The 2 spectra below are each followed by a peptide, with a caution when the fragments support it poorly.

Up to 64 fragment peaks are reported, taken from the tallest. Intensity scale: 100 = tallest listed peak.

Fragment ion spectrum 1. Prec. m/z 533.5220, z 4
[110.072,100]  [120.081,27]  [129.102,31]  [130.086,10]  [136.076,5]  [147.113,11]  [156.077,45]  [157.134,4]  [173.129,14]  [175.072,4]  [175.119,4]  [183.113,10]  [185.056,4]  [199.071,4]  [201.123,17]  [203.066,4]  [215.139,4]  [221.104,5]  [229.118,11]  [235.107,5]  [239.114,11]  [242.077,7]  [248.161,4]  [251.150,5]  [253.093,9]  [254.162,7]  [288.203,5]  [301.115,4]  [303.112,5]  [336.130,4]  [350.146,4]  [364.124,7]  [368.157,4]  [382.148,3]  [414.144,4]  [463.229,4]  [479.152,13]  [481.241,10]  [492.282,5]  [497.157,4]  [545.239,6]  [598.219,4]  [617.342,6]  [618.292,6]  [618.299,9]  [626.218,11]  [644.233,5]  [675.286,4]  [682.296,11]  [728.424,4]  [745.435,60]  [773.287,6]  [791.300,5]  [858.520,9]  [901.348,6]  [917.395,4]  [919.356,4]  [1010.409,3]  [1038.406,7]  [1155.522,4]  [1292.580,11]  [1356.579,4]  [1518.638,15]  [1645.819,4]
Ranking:
  IDSGLKDDEGNEIPRPFTK (confidence 90%)
Mods: none
Explained intensity: 30%
Precursor neutral mass: 2130.059 Da
Stretches of unproven order: I1-D2, S3-L5, K6-E12, P14-R15, P16-F17
Assigned peaks:
[110.072,100][none]  [120.081,27][immonium F]  [129.102,31][y1-H2O]  [130.086,10][y1-NH3]  [136.076,5][none]  [147.113,11][y1]  [156.077,45][none]  [157.134,4][none]  [173.129,14][none]  [175.072,4][none]  [175.119,4][none]  [183.113,10][none]  [185.056,4][none]  [199.071,4][none]  [201.123,17][a2]  [203.066,4][none]  [215.139,4][none]  [221.104,5][none]  [229.118,11][b2]  [235.107,5][none]  [239.114,11][none]  [242.077,7][none]  [248.161,4][y2]  [251.150,5][none]  [253.093,9][none]  [254.162,7][none]  [288.203,5][none]  [301.115,4][internal EGN]  [303.112,5][none]  [336.130,4][none]  [350.146,4][none]  [364.124,7][none]  [368.157,4][none]  [382.148,3][none]  [414.144,4][none]  [463.229,4][none]  [479.152,13][none]  [481.241,10][none]  [492.282,5][y4]  [497.157,4][none]  [545.239,6][none]  [598.219,4][none]  [617.342,6][none]  [618.292,6][none]  [618.299,9][none]  [626.218,11][none]  [644.233,5][none]  [675.286,4][none]  [682.296,11][none]  [728.424,4][none]  [745.435,60][y6]  [773.287,6][none]  [791.300,5][none]  [858.520,9][y7]  [901.348,6][none]  [917.395,4][none]  [919.356,4][none]  [1010.409,3][none]  [1038.406,7][none]  [1155.522,4][none]  [1292.580,11][none]  [1356.579,4][none]  [1518.638,15][none]  [1645.819,4][y14]

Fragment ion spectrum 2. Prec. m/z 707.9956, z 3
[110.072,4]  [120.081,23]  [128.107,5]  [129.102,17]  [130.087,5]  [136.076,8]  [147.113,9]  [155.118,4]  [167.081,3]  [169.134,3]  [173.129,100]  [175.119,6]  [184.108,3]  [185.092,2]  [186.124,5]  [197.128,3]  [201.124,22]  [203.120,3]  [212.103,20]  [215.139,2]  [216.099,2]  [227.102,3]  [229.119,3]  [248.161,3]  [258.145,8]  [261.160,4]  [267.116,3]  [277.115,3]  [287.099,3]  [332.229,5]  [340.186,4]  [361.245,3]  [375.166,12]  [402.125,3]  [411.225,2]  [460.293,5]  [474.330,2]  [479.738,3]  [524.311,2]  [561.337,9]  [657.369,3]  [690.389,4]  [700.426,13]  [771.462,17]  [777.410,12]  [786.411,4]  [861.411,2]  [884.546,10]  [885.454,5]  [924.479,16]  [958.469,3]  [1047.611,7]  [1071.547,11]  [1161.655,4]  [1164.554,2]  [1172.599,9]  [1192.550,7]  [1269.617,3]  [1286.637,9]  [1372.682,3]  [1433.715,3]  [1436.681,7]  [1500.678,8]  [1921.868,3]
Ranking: none found
Precursor neutral mass: 2120.965 Da

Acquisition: Species listed for the study: Spodoptera frugiperda and Trichoplusia ni. Proteogenomic resource study building genome assemblies and gene predictions for the insect cell lines Sf21 (Spodoptera frugiperda) and High Five (Trichoplusia ni). Deep proteomes of each cell line were acquired to validate predicted genes; there is no experimental treatment. Proteins were subjected to digestion with trypsin. These are deconvoluted peaks, so an ion of higher charge, the precursor included, can appear at its 1+ m/z.